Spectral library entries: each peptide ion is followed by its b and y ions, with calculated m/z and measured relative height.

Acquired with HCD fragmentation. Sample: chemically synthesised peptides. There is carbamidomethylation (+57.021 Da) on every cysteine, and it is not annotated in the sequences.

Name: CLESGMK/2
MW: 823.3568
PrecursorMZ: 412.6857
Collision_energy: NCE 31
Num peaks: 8
147.113 97 y1
274.122 11 b2
278.153 5 y2
335.175 20 y3
403.165 8 b3
422.207 52 y4
551.249 100 y5
664.333 41 y6

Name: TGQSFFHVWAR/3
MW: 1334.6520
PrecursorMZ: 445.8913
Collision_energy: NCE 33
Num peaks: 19
159.076 30 b2
175.119 30 y1
246.156 18 y2
266.156 1 y4^2
287.135 4 b3
334.685 59 y5^2
408.219 30 y6^2
432.235 81 y3
481.753 13 y7^2
525.269 27 y8^2
531.304 100 y4
581.277 17 b10^2
589.299 1 y9^2
617.809 9 y10^2
668.363 82 y5
805.363 1 b7
815.431 48 y6
962.500 17 y7
1049.532 22 y8

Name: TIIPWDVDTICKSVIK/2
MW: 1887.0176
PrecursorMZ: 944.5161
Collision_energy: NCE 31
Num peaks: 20
147.113 4 y1
215.139 44 b2
260.197 6 y2
328.223 5 b3
359.265 1 y3
425.276 1 b4
446.297 3 y4
574.392 1 y5
639.342 2 y11^2
732.382 6 y12^2
734.423 5 y6
780.908 100 y13^2
837.450 17 y14^2
847.507 3 y7
948.555 8 y8
1063.582 9 y9
1162.650 6 y10
1277.677 9 y11
1463.756 3 y12
1560.809 22 y13

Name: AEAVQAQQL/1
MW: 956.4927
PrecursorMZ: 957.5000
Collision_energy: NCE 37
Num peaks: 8
132.102 4 y1
201.087 82 b2
260.160 8 y2
272.124 100 b3
371.193 23 b4
388.219 2 y3
499.251 5 b5
570.288 6 b6

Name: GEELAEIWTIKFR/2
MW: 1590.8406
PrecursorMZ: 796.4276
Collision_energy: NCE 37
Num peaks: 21
175.119 20 y1
187.071 100 b2
316.114 66 b3
322.187 14 y2
425.750 5 y6^2
429.198 12 b4
450.282 20 y3
482.292 2 y7^2
500.235 9 b5
546.814 2 y8^2
563.366 15 y4
582.332 3 y9^2
629.278 8 b6
664.414 39 y5
742.362 2 b7
850.493 95 y6
963.577 56 y7
1092.620 59 y8
1163.657 76 y9
1276.741 16 y10
1405.784 6 y11

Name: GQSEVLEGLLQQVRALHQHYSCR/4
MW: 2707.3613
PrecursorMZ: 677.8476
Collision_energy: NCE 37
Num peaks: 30
175.119 23 y1
186.087 88 b2
273.119 22 b3
335.150 4 y2
361.656 13 y5^2
402.162 5 b4
422.182 16 y3
494.214 7 y7^2
501.230 5 b5
561.615 6 y13^3
585.245 34 y4
599.309 14 y14^3
614.314 4 b6
656.011 27 y16^3
664.325 10 y10^2
699.025 17 y17^3
713.860 16 y11^2
722.304 35 y5
736.720 18 y18^3
777.889 22 y12^2
841.918 53 y13^2
850.362 20 y6
898.460 64 y14^2
955.002 12 y15^2
983.513 100 y16^2
987.421 13 y7
1048.034 74 y17^2
1104.576 45 y18^2
1154.111 8 y19^2
1154.605 15 b11

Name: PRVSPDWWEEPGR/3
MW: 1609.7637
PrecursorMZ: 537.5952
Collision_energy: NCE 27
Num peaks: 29
165.100 7 y3^2
175.119 3 y1
229.622 1 y4^2
232.140 3 y2
254.161 2 b2
269.161 1 b5^2
294.143 1 y5^2
326.674 6 b6^2
329.193 44 y3
353.230 1 b3
387.182 12 y6^2
419.714 17 b7^2
440.262 7 b4
458.236 40 y4
480.222 3 y7^2
512.754 15 b8^2
577.275 7 b9^2
586.262 1 y9^2
587.278 100 y5
641.796 3 b10^2
652.341 63 b6
690.323 1 b11^2
773.358 31 y6
838.421 76 b7
959.437 2 y7
1024.500 12 b8
1074.464 1 y8
1153.542 3 b9
1282.585 1 b10

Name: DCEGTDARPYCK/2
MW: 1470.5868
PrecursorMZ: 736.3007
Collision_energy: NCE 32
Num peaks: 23
147.113 13 y1
276.065 77 b2
307.143 28 y2
397.703 10 y6^2
405.107 18 b3
462.129 5 b4
470.207 3 y3
505.740 3 y8^2
534.251 21 y9^2
563.177 4 b5
567.260 38 y4
598.772 19 y10^2
678.204 5 b6
678.787 46 y11^2
723.361 15 y5
794.398 79 y6
905.342 25 b8
909.425 36 y7
1010.472 24 y8
1067.494 100 y9
1165.458 13 b10
1196.536 65 y10
1325.489 5 b11

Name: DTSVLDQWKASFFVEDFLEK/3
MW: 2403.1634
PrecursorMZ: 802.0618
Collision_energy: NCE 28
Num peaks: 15
147.113 30 y1
217.082 59 b2
304.114 34 b3
513.761 14 y8^2
516.266 14 b5
536.308 17 y4
651.335 20 y5
730.377 16 y12^2
780.377 64 y6
823.417 27 y13^2
879.446 53 y7
944.959 68 y15^2
1001.501 100 y16^2
1026.514 40 y8
1094.552 75 y18^2

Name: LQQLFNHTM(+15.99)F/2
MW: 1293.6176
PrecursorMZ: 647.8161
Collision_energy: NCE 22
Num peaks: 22
166.086 4 y1
242.150 100 b2
313.122 8 y2
370.208 36 b3
406.673 1 y6^2
414.169 5 y3
463.215 1 y7^2
483.293 15 b4
491.759 2 b8^2
527.245 14 y8^2
551.228 7 y4
565.277 32 b9^2
591.274 16 y9^2
665.271 16 y5
744.404 2 b6
812.340 24 y6
881.463 2 b7
925.424 20 y7
982.510 3 b8
1053.482 40 y8
1129.546 1 b9
1181.541 1 y9

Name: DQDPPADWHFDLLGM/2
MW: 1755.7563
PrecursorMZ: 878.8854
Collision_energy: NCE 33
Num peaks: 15
150.058 32 y1
207.080 38 y2
244.093 100 b2
320.164 15 y3
359.120 73 b3
456.173 8 b4
567.258 11 y9^2
651.303 7 y11^2
699.829 28 y12^2
832.402 21 y7
1018.482 26 y8
1133.508 8 y9
1204.546 8 y10
1301.598 42 y11
1398.651 68 y12